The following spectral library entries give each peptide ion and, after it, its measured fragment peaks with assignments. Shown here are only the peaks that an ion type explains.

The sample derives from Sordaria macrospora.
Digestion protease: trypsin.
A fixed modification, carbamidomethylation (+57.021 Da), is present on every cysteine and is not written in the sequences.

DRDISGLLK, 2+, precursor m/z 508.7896
mass:84.081, height:28, assignment:Imm-K-NH3
mass:86.097, height:100, assignment:Imm-L/I
mass:101.108, height:2, assignment:Imm-K
mass:129.103, height:43, assignment:y1-H2O
mass:130.087, height:42, assignment:y1-NH3
mass:147.113, height:73, assignment:y1
mass:173.128, height:21, assignment:internal IS-CO
mass:201.123, height:7, assignment:internal IS
mass:242.113, height:16, assignment:b4-NH3++
mass:242.187, height:7, assignment:y2-H2O
mass:255.110, height:2, assignment:b2-NH3
mass:260.197, height:34, assignment:y2
mass:373.280, height:2, assignment:y3
mass:387.161, height:5, assignment:b3
mass:451.278, height:10, assignment:y8++
mass:517.332, height:3, assignment:y5
mass:630.417, height:3, assignment:y6
mass:644.297, height:33, assignment:b6
mass:740.356, height:2, assignment:b7-NH3
mass:745.442, height:3, assignment:y7
mass:757.378, height:77, assignment:b7
mass:842.474, height:26, assignment:a8
mass:870.467, height:37, assignment:b8
Assignment confidence: firm

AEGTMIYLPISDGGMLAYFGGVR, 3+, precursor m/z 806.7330
mass:173.092, height:1, assignment:a2
mass:175.119, height:8, assignment:y1
mass:183.149, height:14, assignment:internal LP-CO
mass:185.129, height:2, assignment:internal LA
mass:201.087, height:4, assignment:b2
mass:211.144, height:7, assignment:internal LP
mass:217.137, height:2, assignment:internal MI-CO
mass:245.131, height:3, assignment:internal MI
mass:272.104, height:2, assignment:internal GTM-H2O
mass:277.156, height:1, assignment:internal IY
mass:290.119, height:1, assignment:internal GTM
mass:298.176, height:4, assignment:internal PIS
mass:314.182, height:1, assignment:y3-NH3
mass:331.210, height:4, assignment:y3
mass:341.143, height:1, assignment:b4-H2O
mass:371.204, height:3, assignment:y4-NH3
mass:388.230, height:21, assignment:y4
mass:408.196, height:2, assignment:internal MIY
mass:413.203, height:9, assignment:internal PISD
mass:470.223, height:2, assignment:internal PISDG
mass:472.184, height:2, assignment:b5-H2O
mass:490.195, height:2, assignment:b5
mass:527.248, height:2, assignment:internal PISDGG
mass:535.299, height:29, assignment:y5
mass:585.272, height:5, assignment:b6-H2O
mass:603.281, height:4, assignment:b6
mass:698.361, height:74, assignment:y6
mass:748.328, height:9, assignment:b7-H2O
mass:766.343, height:8, assignment:b7
mass:769.399, height:100, assignment:y7
mass:861.414, height:10, assignment:b8-H2O
mass:879.434, height:13, assignment:b8
mass:882.482, height:56, assignment:y8
mass:1013.522, height:6, assignment:y9
mass:1070.536, height:5, assignment:y10
mass:1089.558, height:2, assignment:b10
mass:1127.560, height:14, assignment:y11
mass:1242.580, height:8, assignment:y12
mass:1329.622, height:29, assignment:y13
mass:1405.657, height:15, assignment:b14
Assignment confidence: firm

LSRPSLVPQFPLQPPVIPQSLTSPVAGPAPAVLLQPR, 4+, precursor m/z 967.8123
mass:268.165, height:10, assignment:internal PVA
mass:272.171, height:8, assignment:y2
mass:294.181, height:6, assignment:internal PPV
mass:295.139, height:3, assignment:internal PQS-H2O
mass:313.149, height:4, assignment:internal PQS
mass:339.202, height:17, assignment:internal PLQ
mass:357.223, height:3, assignment:b3
mass:373.186, height:8, assignment:internal PQF
mass:400.229, height:5, assignment:y3
mass:407.265, height:19, assignment:internal PPVI
mass:486.273, height:3, assignment:internal QFPL
mass:493.276, height:3, assignment:internal PVAGPA
mass:513.316, height:8, assignment:y4
mass:626.399, height:16, assignment:y5
mass:632.375, height:4, assignment:internal PLQPPV
mass:654.394, height:3, assignment:b6
mass:711.382, height:12, assignment:internal PQFPLQ
mass:725.463, height:17, assignment:y6
mass:753.458, height:46, assignment:b7
mass:796.501, height:7, assignment:y7
mass:893.555, height:100, assignment:y8
mass:964.597, height:3, assignment:y9
mass:978.569, height:20, assignment:b9
mass:1061.643, height:82, assignment:y10
mass:1097.646, height:12, assignment:a10
mass:1118.664, height:86, assignment:y11
mass:1125.641, height:57, assignment:b10
mass:1189.704, height:35, assignment:y12
mass:1204.677, height:4, assignment:b11-H2O
mass:1222.688, height:7, assignment:b11
mass:1288.754, height:12, assignment:y13
mass:1335.775, height:14, assignment:b12
mass:1385.825, height:53, assignment:y14
mass:1435.840, height:9, assignment:a13
mass:1463.832, height:87, assignment:b13
mass:1472.858, height:4, assignment:y15
mass:1756.999, height:4, assignment:b16
mass:1870.094, height:23, assignment:b17
mass:1999.123, height:11, assignment:y20
mass:2405.388, height:45, assignment:y24
mass:2465.360, height:5, assignment:b23-H2O
Assignment confidence: firm

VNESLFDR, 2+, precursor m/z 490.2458
mass:72.081, height:100, assignment:Imm-V
mass:86.097, height:7, assignment:Imm-L/I
mass:87.056, height:2, assignment:Imm-N
mass:88.040, height:2, assignment:Imm-D
mass:102.055, height:3, assignment:Imm-E
mass:120.081, height:4, assignment:Imm-F
mass:175.119, height:29, assignment:y1
mass:186.123, height:8, assignment:a2
mass:197.092, height:17, assignment:b2-NH3
mass:201.123, height:1, assignment:internal SL
mass:214.118, height:36, assignment:b2
mass:216.097, height:5, assignment:internal NE-CO
mass:226.082, height:5, assignment:internal NE-H2O
mass:244.092, height:9, assignment:internal NE
mass:273.118, height:3, assignment:y2-NH3
mass:290.145, height:9, assignment:y2
mass:313.113, height:3, assignment:internal NES-H2O
mass:326.134, height:5, assignment:b3-NH3
mass:331.122, height:1, assignment:internal NES
mass:343.162, height:3, assignment:b3
mass:413.166, height:4, assignment:b4-NH3
mass:420.184, height:5, assignment:y3-NH3
mass:437.214, height:33, assignment:y3
mass:550.297, height:32, assignment:y4
mass:619.317, height:1, assignment:y5-H2O
mass:637.331, height:50, assignment:y5
mass:748.361, height:7, assignment:y6-H2O
mass:766.372, height:50, assignment:y6
mass:863.388, height:7, assignment:y7-NH3
mass:880.415, height:23, assignment:y7
Assignment confidence: firm